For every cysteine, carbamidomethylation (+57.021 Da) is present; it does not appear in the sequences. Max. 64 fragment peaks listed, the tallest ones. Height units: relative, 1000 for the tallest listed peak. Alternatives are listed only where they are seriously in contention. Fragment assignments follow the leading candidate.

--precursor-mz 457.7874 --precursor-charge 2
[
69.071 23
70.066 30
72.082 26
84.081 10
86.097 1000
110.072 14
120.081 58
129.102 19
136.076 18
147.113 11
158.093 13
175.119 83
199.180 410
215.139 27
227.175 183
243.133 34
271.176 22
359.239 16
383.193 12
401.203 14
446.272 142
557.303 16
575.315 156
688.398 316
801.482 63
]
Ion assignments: 175.119 -> y1; 359.239 -> y3; 446.272 -> y4; 575.315 -> y5; 688.398 -> y6; 801.482 -> y7; 227.175 -> b2; 158.093 -> y1-NH3; 271.176 -> y2-NH3; 557.303 -> y5-H2O; 199.180 -> a2; 215.139 -> LE-CO internal; 243.133 -> LE internal; 401.203 -> LESA internal; 86.097 -> L/I immonium
Best hit: ILLESAIR
Confidence: 0.99
PTMs: none | Chemical formula: C41H75N11O12 | Calculated monoisotopic mass: 913.5597 Da | Share of listed intensity explained: 92% | Measured neutral mass: 913.560 Da

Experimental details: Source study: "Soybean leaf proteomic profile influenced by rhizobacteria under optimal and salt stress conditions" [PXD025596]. Sample from Glycine max. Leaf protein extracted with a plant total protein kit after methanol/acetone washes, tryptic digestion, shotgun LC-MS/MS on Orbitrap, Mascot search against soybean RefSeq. Experimental condition: material: leaf; setting: growth chamber, vermiculite; time: 28 days after planting. Protein cleavage by trypsin. Spectra were acquired on Q Exactive HF.